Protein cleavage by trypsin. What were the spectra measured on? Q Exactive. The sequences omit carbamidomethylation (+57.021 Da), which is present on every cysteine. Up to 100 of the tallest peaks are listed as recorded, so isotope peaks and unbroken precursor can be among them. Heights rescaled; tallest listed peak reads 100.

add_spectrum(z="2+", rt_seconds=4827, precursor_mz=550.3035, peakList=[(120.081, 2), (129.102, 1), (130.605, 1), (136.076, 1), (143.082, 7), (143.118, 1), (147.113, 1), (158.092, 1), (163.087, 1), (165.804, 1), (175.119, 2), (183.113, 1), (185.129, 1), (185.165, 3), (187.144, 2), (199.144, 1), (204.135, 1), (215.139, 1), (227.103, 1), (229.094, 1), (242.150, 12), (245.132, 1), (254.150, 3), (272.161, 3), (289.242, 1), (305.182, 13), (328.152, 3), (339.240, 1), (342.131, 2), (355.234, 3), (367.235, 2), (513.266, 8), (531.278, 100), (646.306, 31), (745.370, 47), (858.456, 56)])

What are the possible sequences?
[+43.0058]-VVIVDPETGK, 85% / anything else, 15%

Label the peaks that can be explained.
147.113 y1, 204.135 y2, 305.182 y3, 531.278 y5, 646.306 y6, 745.370 y7, 858.456 y8, 143.082 b1, 242.150 b2, 355.234 b3, 129.102 y1-H2O, 513.266 y5-H2O, 227.103 int. PE, 328.152 int. PET, 342.131 int. DPE

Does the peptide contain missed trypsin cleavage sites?
Missed sites: 0.

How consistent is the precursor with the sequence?
From the calculated m/z, 550.3033, an error of +0.3 ppm follows.

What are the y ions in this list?
y1, y2, y3, y5, y6, y7 and y8.

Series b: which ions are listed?
b1, b2 and b3.